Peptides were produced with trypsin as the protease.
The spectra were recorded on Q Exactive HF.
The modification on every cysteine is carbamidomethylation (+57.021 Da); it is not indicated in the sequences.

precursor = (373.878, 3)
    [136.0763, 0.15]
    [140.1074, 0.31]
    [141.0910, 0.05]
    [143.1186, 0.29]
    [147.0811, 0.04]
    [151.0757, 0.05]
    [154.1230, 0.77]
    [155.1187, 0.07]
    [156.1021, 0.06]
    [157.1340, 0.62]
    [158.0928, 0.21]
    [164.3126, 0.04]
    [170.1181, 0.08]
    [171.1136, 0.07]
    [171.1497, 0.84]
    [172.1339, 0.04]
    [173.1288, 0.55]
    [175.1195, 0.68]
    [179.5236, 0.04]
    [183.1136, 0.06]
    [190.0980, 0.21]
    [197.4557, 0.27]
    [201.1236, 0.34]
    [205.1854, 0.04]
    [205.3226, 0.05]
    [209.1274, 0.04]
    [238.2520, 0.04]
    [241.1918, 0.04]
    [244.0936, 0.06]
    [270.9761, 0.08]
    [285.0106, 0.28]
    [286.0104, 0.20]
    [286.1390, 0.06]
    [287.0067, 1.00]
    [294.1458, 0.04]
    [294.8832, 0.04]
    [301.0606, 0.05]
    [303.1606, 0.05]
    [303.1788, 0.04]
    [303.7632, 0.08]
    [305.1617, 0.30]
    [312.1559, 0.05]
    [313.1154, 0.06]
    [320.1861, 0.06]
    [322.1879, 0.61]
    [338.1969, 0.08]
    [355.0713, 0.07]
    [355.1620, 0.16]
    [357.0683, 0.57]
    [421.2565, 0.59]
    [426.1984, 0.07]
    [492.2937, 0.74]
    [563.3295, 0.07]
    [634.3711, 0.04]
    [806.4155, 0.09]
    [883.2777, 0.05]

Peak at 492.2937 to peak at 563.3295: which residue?
The residue mass of alanine (A) is 71.0371, which matches the gap of 71.0358.

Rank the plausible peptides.
ISLGDAAAVFR
Confidence: almost certain, 99%
Lower-ranked matches: none close

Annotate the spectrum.
  175.12 y1
  322.19 y2
  421.26 y3
  492.29 y4
  563.33 y5
  634.37 y6
  806.42 y8
  201.12 b2
  158.09 y1-17
  305.16 y2-17
  183.11 b2-18
  173.13 a2
  244.09 int(GDA)
  286.14 int(LGD)

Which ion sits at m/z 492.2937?
The m/z 492.2937 peak is y4, meaning the last 4 residues (AVFR), charge 1+.